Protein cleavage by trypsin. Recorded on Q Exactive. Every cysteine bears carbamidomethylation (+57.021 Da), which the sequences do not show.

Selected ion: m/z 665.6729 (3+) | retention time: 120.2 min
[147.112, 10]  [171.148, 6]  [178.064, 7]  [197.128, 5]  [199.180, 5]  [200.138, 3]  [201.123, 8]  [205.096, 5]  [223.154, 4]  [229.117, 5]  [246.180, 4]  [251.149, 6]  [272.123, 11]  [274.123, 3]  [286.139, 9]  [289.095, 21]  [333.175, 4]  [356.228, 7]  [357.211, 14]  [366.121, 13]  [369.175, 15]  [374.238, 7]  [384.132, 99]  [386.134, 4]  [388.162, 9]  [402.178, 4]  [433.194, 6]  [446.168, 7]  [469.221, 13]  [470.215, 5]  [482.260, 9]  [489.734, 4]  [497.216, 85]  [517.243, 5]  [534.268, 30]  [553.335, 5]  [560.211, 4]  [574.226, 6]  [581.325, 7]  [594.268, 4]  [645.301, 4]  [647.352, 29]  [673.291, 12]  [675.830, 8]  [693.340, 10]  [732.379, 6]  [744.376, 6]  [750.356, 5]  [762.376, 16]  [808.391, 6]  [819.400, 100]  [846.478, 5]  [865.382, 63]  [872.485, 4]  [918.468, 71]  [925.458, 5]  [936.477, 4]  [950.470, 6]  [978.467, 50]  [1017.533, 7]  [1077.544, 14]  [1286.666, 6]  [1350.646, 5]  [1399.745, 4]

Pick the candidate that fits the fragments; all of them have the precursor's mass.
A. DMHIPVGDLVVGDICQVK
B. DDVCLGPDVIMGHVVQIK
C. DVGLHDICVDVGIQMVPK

A, which is DMHIPVGDLVVGDICQVK.

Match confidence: 99%
Interpreted peaks: y1 = 147.112; int. PV = 197.128; int. DL-CO = 201.123; int. HI-CO = 223.154; int. DL = 229.117; y2 = 246.180; int. HI = 251.149; int. VGD = 272.123; int. IC = 274.123; int. GDL = 286.139; int. CQ = 289.095; y3-H2O = 356.228; y3-NH3 = 357.211; b3-H2O = 366.121; int. PVGD = 369.175; y3 = 374.238; b3 = 384.132; int. CQV = 388.162; int. ICQ = 402.178; b8²⁺ = 433.194; int. GDIC = 446.168; a4 = 469.221; int. PVGDL = 482.260; b9²⁺ = 489.734; b4 = 497.216; y4-NH3 = 517.243; y4 = 534.268; int. PVGDLV = 581.325; b5 = 594.268; y5 = 647.352; b6 = 693.340; b7 = 750.356; y6 = 762.376; y7 = 819.400; b8 = 865.382; y8 = 918.468; a9 = 950.470; b9 = 978.467; y9 = 1017.533; b10 = 1077.544